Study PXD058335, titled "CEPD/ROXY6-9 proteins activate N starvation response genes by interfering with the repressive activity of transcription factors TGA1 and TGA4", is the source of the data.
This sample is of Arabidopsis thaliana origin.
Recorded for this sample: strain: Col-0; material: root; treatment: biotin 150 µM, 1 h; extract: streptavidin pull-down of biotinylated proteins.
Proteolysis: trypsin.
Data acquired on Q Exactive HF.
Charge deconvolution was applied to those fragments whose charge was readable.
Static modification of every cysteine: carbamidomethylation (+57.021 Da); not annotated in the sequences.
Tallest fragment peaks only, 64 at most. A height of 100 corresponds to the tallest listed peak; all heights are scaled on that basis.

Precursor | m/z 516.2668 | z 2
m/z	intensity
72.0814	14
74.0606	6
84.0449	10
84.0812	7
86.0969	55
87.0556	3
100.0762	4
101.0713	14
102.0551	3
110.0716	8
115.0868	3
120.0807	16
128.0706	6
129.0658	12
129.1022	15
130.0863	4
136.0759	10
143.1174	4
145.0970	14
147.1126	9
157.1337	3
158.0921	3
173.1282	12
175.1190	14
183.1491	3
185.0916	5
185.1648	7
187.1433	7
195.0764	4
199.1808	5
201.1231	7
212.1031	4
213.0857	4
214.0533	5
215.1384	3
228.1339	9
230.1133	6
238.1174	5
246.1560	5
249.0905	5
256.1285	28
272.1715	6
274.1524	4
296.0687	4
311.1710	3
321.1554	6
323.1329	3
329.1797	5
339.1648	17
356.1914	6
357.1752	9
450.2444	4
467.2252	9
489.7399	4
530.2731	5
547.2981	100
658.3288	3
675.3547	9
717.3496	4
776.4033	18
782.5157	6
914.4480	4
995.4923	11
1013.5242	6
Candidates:
1. [Formyl]-VQTQPGFAR - 0.85
2. anything else - 0.15
Modifications: formylation on the N-terminus; Elemental formula: C45H70N14O14; Monoisotopic mass: 1030.5196 Da; Matched intensity: 54%; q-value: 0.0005; Measured neutral mass: 1030.519 Da; Residues whose order the peaks leave open: G6-F7
Peak assignments: 72.0814 is immonium V | 74.0606 is immonium T | 84.0449 is immonium Q-NH3 | 100.0762 is a1+ | 101.0713 is immonium Q | 120.0807 is immonium F | 128.0706 is b1+ | 158.0921 is y1-NH3+ | 175.1190 is y1+ | 212.1031 is int QT-H2O | 228.1339 is a2+ | 230.1133 is int QT | 238.1174 is b2-H2O+ | 246.1560 is y2+ | 256.1285 is b2+ | 274.1524 is y5++ | 329.1797 is a3+ | 339.1648 is b3-H2O+ | 357.1752 is b3+ | 450.2444 is y4+ | 467.2252 is b4-H2O+ | 530.2731 is y5-NH3+ | 547.2981 is y5+ | 658.3288 is y6-NH3+ | 675.3547 is y6+ | 776.4033 is y7+